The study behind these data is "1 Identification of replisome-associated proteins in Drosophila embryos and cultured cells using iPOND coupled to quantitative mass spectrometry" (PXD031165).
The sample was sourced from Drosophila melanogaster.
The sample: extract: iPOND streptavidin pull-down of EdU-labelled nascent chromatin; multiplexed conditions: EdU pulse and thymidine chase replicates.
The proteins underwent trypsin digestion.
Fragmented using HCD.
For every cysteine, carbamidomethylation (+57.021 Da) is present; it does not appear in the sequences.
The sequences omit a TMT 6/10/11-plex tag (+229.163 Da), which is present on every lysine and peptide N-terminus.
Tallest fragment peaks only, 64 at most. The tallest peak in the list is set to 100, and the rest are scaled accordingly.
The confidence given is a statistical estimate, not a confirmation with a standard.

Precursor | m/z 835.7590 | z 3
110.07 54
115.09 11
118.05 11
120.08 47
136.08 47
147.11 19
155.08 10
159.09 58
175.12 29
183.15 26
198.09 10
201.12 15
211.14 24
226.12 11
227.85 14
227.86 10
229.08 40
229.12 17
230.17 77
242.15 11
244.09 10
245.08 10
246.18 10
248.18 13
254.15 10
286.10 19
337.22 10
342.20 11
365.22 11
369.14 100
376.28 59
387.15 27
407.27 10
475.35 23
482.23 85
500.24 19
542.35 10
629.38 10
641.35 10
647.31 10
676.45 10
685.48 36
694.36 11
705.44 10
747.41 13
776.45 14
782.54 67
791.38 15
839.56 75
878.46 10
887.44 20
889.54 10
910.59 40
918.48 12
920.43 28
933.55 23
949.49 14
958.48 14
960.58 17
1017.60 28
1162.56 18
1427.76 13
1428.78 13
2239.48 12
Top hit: DMSIDELECHLVELESK
Reliability: strong
Chemical formula: C101[13C]8H179N23[15N]2O37S2; Precursor error: +0.3 ppm; Matched intensity: 19%; Bond coverage: 6 of 16; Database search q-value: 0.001; Precursor neutral mass: 2504.255 Da
Peaks accounted for:
| m/z | ion |
|---|---|
| 376.28 | y1 |
| 705.44 | y4 |
| 933.55 | y6 |
| 791.38 | b5 |
| 920.43 | b6 |
| 1162.56 | b8 |
| 110.07 | H immonium |
| 230.17 | tag ion |